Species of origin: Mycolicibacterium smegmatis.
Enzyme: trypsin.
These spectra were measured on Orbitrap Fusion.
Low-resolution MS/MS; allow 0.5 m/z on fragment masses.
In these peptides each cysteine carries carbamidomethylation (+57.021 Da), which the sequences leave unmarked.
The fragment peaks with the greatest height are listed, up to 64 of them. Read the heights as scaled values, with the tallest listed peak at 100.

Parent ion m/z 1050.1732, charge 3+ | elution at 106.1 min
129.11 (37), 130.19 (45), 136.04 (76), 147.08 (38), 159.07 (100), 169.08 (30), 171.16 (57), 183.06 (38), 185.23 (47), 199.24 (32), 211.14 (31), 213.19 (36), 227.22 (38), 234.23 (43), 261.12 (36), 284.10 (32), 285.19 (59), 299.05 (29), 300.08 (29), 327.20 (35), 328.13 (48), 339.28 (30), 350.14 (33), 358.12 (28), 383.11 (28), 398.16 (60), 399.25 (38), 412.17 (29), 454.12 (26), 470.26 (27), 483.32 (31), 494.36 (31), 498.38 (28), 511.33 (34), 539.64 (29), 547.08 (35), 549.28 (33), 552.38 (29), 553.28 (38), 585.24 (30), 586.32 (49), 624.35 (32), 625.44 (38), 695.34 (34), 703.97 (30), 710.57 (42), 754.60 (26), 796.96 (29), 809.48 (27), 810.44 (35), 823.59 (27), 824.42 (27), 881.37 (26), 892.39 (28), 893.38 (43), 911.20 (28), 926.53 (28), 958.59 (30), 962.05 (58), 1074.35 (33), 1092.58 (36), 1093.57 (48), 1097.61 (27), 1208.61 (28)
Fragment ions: 159.07 imm W, 136.04 imm Y, 398.16 b3, 285.19 b2, 234.23 y2, 710.57 y12(2+), 147.08 y1, 129.11 y1-H2O, 1092.58 y9, 511.33 b4, 695.34 b6, 624.35 b5, 494.36 y4, 412.17 b8(2+), 498.38 y8(2+), 809.48 y6, 823.59 b8
Likeliest peptide: FHLLLAGASWVAEYGNPDDPADWEFISK
Assignment confidence: near certain
Formula: C148H206N34O43
Cleavages seen: 13 of 27
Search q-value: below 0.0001
Source protein: Prolyl oligopeptidase family protein (MSMEG_0899, A0QQW4)
Residues: 558-585
Measured neutral mass: 3147.498 Da